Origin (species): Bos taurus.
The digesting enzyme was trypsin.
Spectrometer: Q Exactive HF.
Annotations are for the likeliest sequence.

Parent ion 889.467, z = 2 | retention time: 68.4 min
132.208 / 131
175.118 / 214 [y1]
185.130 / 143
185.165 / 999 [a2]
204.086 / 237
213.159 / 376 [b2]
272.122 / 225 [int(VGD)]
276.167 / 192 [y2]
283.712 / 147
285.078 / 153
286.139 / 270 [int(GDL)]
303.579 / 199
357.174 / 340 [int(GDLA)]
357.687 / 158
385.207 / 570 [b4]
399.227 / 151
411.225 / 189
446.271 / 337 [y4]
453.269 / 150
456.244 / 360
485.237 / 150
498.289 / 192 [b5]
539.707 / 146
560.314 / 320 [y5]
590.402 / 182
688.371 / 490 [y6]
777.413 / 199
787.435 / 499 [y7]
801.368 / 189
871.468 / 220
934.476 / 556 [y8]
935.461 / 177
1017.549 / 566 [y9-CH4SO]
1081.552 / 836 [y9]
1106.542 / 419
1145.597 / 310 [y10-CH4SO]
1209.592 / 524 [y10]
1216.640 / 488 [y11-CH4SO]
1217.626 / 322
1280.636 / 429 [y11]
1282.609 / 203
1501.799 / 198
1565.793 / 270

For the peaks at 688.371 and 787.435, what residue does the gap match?
Peak-to-peak difference 99.064; matches valine (V), residue mass 99.068.

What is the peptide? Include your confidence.
1. IVGDLAQFM[Oxidation]VQNGLTR (prob. 99%)